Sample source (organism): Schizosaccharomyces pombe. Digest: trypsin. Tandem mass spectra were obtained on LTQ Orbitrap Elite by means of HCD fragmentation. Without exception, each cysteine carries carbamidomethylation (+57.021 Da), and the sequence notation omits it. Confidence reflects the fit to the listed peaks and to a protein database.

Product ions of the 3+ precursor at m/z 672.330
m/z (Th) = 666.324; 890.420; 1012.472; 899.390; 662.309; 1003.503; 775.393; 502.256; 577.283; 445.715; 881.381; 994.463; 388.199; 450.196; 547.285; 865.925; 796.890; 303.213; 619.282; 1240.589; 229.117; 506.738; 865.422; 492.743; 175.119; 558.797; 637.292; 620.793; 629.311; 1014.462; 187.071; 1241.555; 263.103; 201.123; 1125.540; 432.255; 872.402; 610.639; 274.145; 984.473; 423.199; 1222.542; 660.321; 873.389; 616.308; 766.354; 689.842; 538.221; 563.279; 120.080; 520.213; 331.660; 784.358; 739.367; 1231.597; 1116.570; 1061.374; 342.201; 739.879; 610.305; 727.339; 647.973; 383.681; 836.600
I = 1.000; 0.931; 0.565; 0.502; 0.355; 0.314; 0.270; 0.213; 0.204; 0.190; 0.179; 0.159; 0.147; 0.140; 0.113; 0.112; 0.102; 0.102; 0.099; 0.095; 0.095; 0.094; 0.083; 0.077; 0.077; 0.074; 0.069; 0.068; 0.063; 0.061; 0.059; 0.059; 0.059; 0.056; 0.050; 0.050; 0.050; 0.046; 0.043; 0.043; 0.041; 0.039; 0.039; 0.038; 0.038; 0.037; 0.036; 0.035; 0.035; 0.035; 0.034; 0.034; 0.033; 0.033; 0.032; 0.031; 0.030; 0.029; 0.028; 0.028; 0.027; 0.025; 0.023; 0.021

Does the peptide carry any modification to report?
No modifications to list.

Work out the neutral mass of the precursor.
2013.968 Da, the result of (m/z minus 1.00728) times 3.

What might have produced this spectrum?
EGVHDVFDIIDLDDEKR (prob. 99%)

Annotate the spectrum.
  666.324 precursor-H2O+++
  890.420 y7+
  1012.472 b9+
  899.390 b8+
  662.309 y5+
  1003.503 y8+
  775.393 y6+
  502.256 y8++
  577.283 y14+++
  445.715 y7++
  881.381 b8-H2O+
  994.463 b9-H2O+
  388.199 y6++
  450.196 b8++
  547.285 y4+
  865.925 y14++ isotope
  796.890 y13++
  303.213 y2+
  619.282 b6-H2O+
  1240.589 b11+
  229.117 internal-DI
  506.738 b9++
  865.422 y14++
  175.119 y1+
  558.797 y9++
  637.292 b6+
  620.793 b11++
  629.311 y16+++
  187.071 b2+
  263.103 internal-FD
  201.123 internal-DI-CO
  432.255 y3+
  872.402 y7-H2O+
  610.639 y15+++ isotope
  274.145 y4++
  984.473 a9+
  423.199 b4+
  873.389 y7-NH3+
  616.308 y10++
  766.354 b7-H2O+
  689.842 y11++
  538.221 b5+
  563.279 b10++
  120.080 imm(F)
  520.213 b5-H2O+
  331.660 y5++
  784.358 b7+
  342.201 internal-DII
  610.305 y15+++
  383.681 b7-H2O++